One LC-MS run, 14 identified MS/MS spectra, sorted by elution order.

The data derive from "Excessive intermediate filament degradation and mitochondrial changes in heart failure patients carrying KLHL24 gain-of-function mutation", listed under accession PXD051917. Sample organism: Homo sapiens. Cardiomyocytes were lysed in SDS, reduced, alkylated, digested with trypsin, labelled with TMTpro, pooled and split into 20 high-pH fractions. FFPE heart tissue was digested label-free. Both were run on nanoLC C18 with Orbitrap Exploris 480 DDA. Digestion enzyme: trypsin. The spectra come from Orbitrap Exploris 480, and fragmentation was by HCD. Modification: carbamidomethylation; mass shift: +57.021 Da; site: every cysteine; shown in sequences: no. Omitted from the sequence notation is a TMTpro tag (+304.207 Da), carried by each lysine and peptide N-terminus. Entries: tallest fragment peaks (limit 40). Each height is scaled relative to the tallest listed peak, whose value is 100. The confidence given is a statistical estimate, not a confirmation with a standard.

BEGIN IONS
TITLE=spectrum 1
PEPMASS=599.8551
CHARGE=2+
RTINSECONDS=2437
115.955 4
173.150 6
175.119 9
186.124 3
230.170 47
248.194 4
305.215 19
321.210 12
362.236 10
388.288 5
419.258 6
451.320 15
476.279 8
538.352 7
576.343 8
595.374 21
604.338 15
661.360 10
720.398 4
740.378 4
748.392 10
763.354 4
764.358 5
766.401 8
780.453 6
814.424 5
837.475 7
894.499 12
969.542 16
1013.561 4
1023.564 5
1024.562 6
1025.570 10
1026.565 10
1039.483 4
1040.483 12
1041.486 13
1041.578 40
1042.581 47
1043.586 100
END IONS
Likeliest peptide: GGGQGSK, near certain, 99%
Molecular formula: C38[13C]14H89N11[15N]4O16
From protein: 7SK snRNA methylphosphate capping enzyme (MEPCE, Q7L2J0)
Neutral mass: 1197.696 Da
Ions assigned:
451.320,y(1)
538.352,y(2)
595.374,y(3)
780.453,y(5)
837.475,y(6)
362.236,b(1)
419.258,b(2)
476.279,b(3)
604.338,b(4)
661.360,b(5)
748.392,b(6)
576.343,a(4)
720.398,a(6)
305.215,whole tag

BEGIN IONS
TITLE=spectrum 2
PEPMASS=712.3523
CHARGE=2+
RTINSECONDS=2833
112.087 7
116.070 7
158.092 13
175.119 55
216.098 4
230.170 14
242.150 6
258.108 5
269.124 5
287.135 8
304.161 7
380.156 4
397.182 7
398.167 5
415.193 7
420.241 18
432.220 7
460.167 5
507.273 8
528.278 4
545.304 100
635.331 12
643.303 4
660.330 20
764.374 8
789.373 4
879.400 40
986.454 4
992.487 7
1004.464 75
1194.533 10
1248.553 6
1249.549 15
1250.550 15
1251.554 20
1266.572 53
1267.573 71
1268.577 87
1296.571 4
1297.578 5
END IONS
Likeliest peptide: DSQEDLQER, near certain, 99%
Molecular formula: C51[13C]7H95N15[15N]2O24
Neutral mass: 1422.690 Da
Ions assigned:
175.119,y(1)
304.161,y(2)
432.220,y(3)
545.304,y(4)
660.330,y(5)
789.373,y(6)
1004.464,y(8)
420.241,b(1)
507.273,b(2)
635.331,b(3)
764.374,b(4)
879.400,b(5)
992.487,b(6)
158.092,y(1)-17
287.135,y(2)-17
415.193,y(3)-17
528.278,y(4)-17
643.303,y(5)-17
986.454,y(8)-18
216.098,int. SQ
242.150,int. LQ
258.108,int. QE
460.167,int. SQED
112.087,imm R-17

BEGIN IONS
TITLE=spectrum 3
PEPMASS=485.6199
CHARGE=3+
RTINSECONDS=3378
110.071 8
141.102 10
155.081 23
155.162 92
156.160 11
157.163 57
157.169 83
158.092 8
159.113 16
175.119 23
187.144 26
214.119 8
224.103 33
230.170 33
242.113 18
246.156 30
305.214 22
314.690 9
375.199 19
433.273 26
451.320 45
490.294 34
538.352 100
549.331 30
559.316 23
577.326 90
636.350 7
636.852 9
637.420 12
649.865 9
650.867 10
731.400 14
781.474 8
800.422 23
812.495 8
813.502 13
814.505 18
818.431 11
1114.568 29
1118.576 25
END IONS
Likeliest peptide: QGSPGSVSK, near certain, 99%
Molecular formula: C50[13C]14H109N13[15N]4O20
From protein: Insulin-like growth factor 2 mRNA-binding protein 3 (IGF2BP3, O00425)
Neutral mass: 1453.838 Da
Ions assigned:
451.320,y(1)
538.352,y(2)
637.420,y(3)
781.474,y(5)
433.273,b(1)
490.294,b(2)
577.326,b(3)
731.400,b(5)
818.431,b(6)
559.316,b(3)-18
800.422,b(6)-18
549.331,a(3)
224.103,int. GSP-18
242.113,int. GSP
305.214,whole tag

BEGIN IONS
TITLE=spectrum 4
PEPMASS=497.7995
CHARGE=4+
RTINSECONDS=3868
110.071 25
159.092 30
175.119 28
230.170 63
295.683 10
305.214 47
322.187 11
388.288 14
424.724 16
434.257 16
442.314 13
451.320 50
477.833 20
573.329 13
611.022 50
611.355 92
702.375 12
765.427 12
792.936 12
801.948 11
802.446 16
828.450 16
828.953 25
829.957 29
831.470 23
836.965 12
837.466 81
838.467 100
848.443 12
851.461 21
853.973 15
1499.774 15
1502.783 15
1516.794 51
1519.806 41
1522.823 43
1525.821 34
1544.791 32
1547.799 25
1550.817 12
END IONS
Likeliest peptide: EREEWAKK, near certain, 99%
Molecular formula: C71[13C]21H149N17[15N]6O24
From protein: Cytochrome b-c1 complex subunit 7 (UQCRB, P14927)
Neutral mass: 1987.169 Da
Ions assigned:
451.320,y(1)
442.314,y(2)^2
477.833,y(3)^2
434.257,b(1)
295.683,b(2)^2
848.443,b(4)
424.724,b(4)^2
573.329,b(2)-17
702.375,b(3)-17
159.092,imm W
305.214,whole tag

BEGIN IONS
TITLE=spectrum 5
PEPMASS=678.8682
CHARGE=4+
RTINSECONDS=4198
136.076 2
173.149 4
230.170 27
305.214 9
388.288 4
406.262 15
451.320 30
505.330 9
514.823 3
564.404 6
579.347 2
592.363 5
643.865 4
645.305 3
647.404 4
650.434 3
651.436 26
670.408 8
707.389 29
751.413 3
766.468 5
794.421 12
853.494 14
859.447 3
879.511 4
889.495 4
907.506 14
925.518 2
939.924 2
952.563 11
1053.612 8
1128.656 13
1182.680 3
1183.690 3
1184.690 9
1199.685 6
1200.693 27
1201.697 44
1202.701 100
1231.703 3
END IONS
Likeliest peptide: QKYEESQSELESSQK, very likely, 90%
Molecular formula: C98[13C]21H193N23[15N]6O41
Neutral mass: 2711.444 Da
Ions assigned:
451.320,y(1)
514.823,b(3)^2
579.347,b(4)^2
643.865,b(5)^2
751.413,b(7)^2
859.447,b(9)^2
136.076,imm Y
305.214,whole tag
Probable second peptide in the scan: TVSDSIK (2+, m/z 679.41): b(2) 505.330, y(2) 564.404, b(3) 592.363, y(3) 651.436, b(4) 707.389, y(4) 766.468, b(5) 794.421, y(5) 853.494, b(6) 907.506, y(6) 952.563

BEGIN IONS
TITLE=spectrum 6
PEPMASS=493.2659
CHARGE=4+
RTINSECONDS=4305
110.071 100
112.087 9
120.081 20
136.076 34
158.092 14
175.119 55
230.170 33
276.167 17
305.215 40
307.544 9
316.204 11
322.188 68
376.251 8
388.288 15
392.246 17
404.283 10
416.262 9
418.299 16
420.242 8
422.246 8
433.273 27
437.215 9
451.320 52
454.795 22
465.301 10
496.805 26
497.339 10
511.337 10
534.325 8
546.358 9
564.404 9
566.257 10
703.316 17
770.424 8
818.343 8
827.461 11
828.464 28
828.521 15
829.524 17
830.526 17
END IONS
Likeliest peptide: KNGLMDHEDFR, near certain, 99%
Molecular formula: C73[13C]14H138N20[15N]4O25S
From protein: Alpha-actinin-2 (ACTN2, P35609)
Neutral mass: 1969.034 Da
Ions assigned:
175.119,y(1)
322.188,y(2)
437.215,y(3)
566.257,y(4)
703.316,y(5)
818.343,y(6)
454.795,b(3)^2
511.337,b(4)^2
158.092,y(1)-17
110.071,imm H
112.087,imm R-17
120.081,imm F
305.215,whole tag

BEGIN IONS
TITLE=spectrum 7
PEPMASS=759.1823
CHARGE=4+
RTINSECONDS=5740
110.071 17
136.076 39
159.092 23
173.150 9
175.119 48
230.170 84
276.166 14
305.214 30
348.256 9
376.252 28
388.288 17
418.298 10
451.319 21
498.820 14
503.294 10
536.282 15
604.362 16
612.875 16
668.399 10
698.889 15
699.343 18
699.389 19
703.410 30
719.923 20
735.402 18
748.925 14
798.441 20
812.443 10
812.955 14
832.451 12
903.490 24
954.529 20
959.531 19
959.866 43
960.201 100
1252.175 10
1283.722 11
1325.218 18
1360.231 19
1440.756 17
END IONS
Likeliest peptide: ASTKVEVDMEKAESLQVTR, near certain, 99%
Molecular formula: C112[13C]21H228N28[15N]6O42S
From protein: Vesicle-fusing ATPase (NSF, P46459)
Neutral mass: 3032.700 Da
Ions assigned:
175.119,y(1)
276.166,y(2)
503.294,y(4)
703.410,y(6)
832.451,y(7)
903.490,y(8)
668.399,y(9)^2
798.441,y(11)^2
376.252,b(1)
498.820,b(4)^2
612.875,b(6)^2
719.923,b(8)^2
604.362,b(6)-17^2
348.256,a(1)
305.214,whole tag

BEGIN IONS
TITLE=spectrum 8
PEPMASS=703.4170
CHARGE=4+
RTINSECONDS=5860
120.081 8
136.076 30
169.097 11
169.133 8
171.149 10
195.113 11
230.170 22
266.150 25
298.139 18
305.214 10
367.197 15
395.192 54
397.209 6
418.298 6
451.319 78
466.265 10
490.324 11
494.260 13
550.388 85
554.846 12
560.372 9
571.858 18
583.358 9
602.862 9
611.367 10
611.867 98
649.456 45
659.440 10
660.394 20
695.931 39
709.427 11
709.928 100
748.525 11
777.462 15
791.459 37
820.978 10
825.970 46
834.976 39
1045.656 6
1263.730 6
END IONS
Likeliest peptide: KLEEGGPVYSPPAEVVVK, near certain, 99%
Molecular formula: C111[13C]21H215N23[15N]6O36
From protein: Mitochondrial proton/calcium exchanger protein (LETM1, O95202)
Neutral mass: 2809.639 Da
Ions assigned:
451.319,y(1)
550.388,y(2)
649.456,y(3)
748.525,y(4)
1045.656,y(7)
571.858,y(8)^2
490.324,b(3)^2
554.846,b(4)^2
583.358,b(5)^2
611.867,b(6)^2
660.394,b(7)^2
709.928,b(8)^2
791.459,b(9)^2
834.976,b(10)^2
602.862,b(6)-18^2
825.970,b(10)-18^2
169.097,int. PA
195.113,int. PP
266.150,int. PPA
298.139,int. PAE
395.192,int. PPAE
397.209,int. PAEV
494.260,int. PPAEV
136.076,imm Y
305.214,whole tag

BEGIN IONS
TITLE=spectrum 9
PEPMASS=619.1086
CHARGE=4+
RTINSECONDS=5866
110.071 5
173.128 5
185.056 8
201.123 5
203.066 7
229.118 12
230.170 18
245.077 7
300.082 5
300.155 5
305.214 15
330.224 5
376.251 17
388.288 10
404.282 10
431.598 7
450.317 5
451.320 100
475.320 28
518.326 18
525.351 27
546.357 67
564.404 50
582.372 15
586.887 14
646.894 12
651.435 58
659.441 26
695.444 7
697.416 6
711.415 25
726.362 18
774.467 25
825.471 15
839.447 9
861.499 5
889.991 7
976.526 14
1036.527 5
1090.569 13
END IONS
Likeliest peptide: VNVKNEEIDEMIK, near certain, 99%
Molecular formula: C90[13C]21H188N20[15N]6O33S
From protein: Myosin regulatory light chain 2, ventricular/cardiac muscle isoform (MYL2, P10916)
Neutral mass: 2472.405 Da
Ions assigned:
451.320,y(1)
564.404,y(2)
695.444,y(3)
404.282,b(1)
518.326,b(2)
525.351,b(4)^2
582.372,b(5)^2
646.894,b(6)^2
711.415,b(7)^2
825.471,b(9)^2
889.991,b(10)^2
201.123,int. ID-28
229.118,int. ID
245.077,int. DE
305.214,whole tag
Probable second peptide in the scan: AVALDSDNISLK (3+, m/z 618.70): b(2) 475.320, b(3) 546.357, y(3) 651.435, b(4) 659.441, b(5) 774.467, b(6) 861.499, b(7) 976.526, b(8) 1090.569

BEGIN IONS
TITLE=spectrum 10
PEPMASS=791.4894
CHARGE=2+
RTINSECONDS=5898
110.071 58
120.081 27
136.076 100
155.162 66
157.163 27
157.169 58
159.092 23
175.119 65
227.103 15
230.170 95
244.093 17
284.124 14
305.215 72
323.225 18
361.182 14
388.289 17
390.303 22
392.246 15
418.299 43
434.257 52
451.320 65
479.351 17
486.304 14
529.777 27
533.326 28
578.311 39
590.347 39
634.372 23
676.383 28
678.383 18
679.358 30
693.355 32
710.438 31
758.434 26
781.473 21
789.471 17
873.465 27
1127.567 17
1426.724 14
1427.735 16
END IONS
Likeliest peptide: EIEILTQK, very likely, 90%
Molecular formula: C59[13C]14H126N12[15N]4O21
From protein: Golgin subfamily A member 4 (GOLGA4, Q13439)
Neutral mass: 1580.964 Da
Ions assigned:
451.320,y(1)
434.257,b(1)
676.383,b(3)
789.471,b(4)
305.215,whole tag

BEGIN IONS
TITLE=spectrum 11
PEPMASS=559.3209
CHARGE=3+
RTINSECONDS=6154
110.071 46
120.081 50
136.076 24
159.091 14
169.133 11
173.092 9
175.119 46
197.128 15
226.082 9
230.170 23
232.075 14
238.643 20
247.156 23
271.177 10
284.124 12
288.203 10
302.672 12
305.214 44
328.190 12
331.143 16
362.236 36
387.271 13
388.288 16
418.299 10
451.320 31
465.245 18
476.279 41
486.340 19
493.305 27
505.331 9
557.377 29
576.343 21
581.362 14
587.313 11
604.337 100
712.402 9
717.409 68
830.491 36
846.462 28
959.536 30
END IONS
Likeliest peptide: GNQLEICAVVLR, near certain, 99%
Molecular formula: C66[13C]7H127N19[15N]2O21S
From protein: Small ribosomal subunit protein uS3m (MRPS24, Q96EL2)
Neutral mass: 1674.941 Da
Ions assigned:
175.119,y(1)
288.203,y(2)
387.271,y(3)
486.340,y(4)
557.377,y(5)
830.491,y(7)
362.236,b(1)
476.279,b(2)
604.337,b(3)
846.462,b(5)
271.177,y(2)-17
587.313,b(3)-17
576.343,a(3)
232.075,int. CA
331.143,int. CAV
305.214,whole tag

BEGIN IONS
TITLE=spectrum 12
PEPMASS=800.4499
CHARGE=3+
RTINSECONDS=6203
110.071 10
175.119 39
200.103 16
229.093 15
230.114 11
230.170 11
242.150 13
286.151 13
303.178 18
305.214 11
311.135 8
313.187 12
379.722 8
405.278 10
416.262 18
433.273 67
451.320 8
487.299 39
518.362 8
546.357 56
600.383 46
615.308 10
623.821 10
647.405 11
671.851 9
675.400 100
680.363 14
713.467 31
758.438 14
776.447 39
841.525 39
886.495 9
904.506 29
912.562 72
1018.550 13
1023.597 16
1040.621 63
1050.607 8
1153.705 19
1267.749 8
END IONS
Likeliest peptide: QLETQNNNLQAQILALQR, near certain, 99%
Molecular formula: C96[13C]7H176N30[15N]2O33
From protein: Girdin (CCDC88A, Q3V6T2)
Neutral mass: 2398.328 Da
Ions assigned:
175.119,y(1)
303.178,y(2)
416.262,y(3)
487.299,y(4)
600.383,y(5)
713.467,y(6)
841.525,y(7)
912.562,y(8)
1040.621,y(9)
1153.705,y(10)
1267.749,y(11)
433.273,b(1)
546.357,b(2)
675.400,b(3)
776.447,b(4)
904.506,b(5)
1018.550,b(6)
286.151,y(2)-17
1023.597,y(9)-17
758.438,b(4)-18
886.495,b(5)-18
405.278,a(1)
518.362,a(2)
647.405,a(3)
200.103,int. QA
229.093,int. NN
230.114,int. TQ
242.150,int. LQ
313.187,int. LQA
305.214,whole tag

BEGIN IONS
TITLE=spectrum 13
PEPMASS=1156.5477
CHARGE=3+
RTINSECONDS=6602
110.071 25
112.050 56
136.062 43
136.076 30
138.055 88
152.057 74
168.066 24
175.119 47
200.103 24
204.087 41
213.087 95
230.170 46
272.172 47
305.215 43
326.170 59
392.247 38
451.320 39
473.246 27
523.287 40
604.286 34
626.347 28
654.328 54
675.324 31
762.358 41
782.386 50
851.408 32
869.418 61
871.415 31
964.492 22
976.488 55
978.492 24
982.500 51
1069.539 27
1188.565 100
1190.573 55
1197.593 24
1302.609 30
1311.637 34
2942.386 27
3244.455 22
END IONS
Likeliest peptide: SMMQSLSQNPDLAAQMQNPDTLSAMSNPR, near certain, 99%
Molecular formula: C135[13C]7H236N40[15N]2O50S4
From protein: Isoform 2 of Ubiquilin-1 (UBQLN1, Q9UMX0-2)
Neutral mass: 3466.621 Da
Ions assigned:
175.119,y(1)
272.172,y(2)
473.246,y(4)
604.286,y(5)
675.324,y(6)
762.358,y(7)
976.488,y(9)
1188.565,y(11)
1302.609,y(12)
392.247,b(1)
523.287,b(2)
654.328,b(3)
782.386,b(4)
869.418,b(5)
982.500,b(6)
1069.539,b(7)
1197.593,b(8)
1311.637,b(9)
851.408,b(5)-18
964.492,b(6)-18
200.103,int. AQ
213.087,int. PD
326.170,int. PDL
305.215,whole tag

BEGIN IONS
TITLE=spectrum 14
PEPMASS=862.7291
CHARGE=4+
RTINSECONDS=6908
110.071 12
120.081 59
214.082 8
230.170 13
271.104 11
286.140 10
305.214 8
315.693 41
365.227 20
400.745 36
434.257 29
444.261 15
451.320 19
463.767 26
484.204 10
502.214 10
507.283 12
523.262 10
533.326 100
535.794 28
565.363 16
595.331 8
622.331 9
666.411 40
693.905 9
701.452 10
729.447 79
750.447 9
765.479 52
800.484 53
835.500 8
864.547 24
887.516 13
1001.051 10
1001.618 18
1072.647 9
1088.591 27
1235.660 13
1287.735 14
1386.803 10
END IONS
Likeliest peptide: EVPVASGSGFIVSEDGLIVTNAHVVTNK, near certain, 99%
Molecular formula: C141[13C]14H253N35[15N]4O48
From protein: Serine protease HTRA1 (HTRA1, Q92743)
Neutral mass: 3446.887 Da
Ions assigned:
451.320,y(1)
565.363,y(2)
666.411,y(3)
765.479,y(4)
864.547,y(5)
1072.647,y(7)
1287.735,y(9)
1386.803,y(10)
693.905,y(10)^2
750.447,y(11)^2
835.500,y(13)^2
1001.051,y(16)^2
434.257,b(1)
533.326,b(2)
729.447,b(4)
800.484,b(5)
887.516,b(6)
1088.591,b(9)
1235.660,b(10)
701.452,a(4)
286.140,int. DGL
110.071,imm H
120.081,imm F
305.214,whole tag